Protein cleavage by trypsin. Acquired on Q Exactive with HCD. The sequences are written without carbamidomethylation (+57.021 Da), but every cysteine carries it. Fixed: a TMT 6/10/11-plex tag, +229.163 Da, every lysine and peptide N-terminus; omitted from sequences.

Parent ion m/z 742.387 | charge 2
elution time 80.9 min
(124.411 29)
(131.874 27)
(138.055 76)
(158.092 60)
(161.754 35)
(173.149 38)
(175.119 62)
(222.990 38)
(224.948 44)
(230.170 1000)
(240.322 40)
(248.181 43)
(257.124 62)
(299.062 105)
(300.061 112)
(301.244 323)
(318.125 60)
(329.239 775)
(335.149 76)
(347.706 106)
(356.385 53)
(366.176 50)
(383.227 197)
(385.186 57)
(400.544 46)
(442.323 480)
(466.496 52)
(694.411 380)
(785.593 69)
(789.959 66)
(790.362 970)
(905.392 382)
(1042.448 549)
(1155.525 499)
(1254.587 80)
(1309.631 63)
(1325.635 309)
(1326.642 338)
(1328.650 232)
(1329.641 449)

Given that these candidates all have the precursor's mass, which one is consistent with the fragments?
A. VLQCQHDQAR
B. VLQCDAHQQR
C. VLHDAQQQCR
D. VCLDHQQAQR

VLHDAQQQCR, choice C. b and y ion matches: 6 for A, 6 for B, 10 for C and 4 for D.

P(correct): 99%
Peaks accounted for:
230.170,whole tag
790.362,y6
329.239,b1
1042.448,y8
1155.525,y9
442.323,b2
905.392,y7
694.411,b4
301.244,a1
383.227,b5^2
335.149,y2
257.124,int QQ
175.119,y1
158.092,y1-NH3
318.125,y2-NH3
385.186,int QQQ
366.176,int LHD